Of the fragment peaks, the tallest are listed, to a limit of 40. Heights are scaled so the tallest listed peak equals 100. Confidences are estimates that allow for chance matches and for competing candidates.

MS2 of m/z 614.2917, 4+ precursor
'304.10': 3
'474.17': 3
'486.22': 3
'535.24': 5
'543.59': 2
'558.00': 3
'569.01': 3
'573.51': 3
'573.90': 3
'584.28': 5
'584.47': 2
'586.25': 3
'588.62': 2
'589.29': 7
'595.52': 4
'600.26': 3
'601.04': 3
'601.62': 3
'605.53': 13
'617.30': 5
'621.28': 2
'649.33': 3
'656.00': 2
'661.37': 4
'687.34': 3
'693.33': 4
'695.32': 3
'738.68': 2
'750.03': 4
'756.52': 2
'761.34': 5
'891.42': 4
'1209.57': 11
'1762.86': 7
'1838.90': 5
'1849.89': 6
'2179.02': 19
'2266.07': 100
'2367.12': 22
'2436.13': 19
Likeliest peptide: STSTDISIKNDDGTKDDYHLTK - probable
Modified residues: none | Chemical formula: C102H164N28O42 | Mass error: -7.4 ppm | Share of listed intensity explained: 61% | Bond coverage: 10 of 21 | Precursor neutral mass: 2453.138 Da | Stretches of unproven order: D5-I6, I8-K9, N10-D12, G13-K15, Y18-K22
Fragment ions: 589.29: y(10)²⁺, 617.30: y(16)³⁺, 661.37: y(5), 693.33: y(18)³⁺, 695.32: y(12)-H2O²⁺, 761.34: y(13)²⁺, 891.42: y(7), 1762.86: y(15), 1849.89: y(16), 2179.02: y(19), 2266.07: y(20), 2367.12: y(21)

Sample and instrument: Peptides were produced with trypsin as the protease.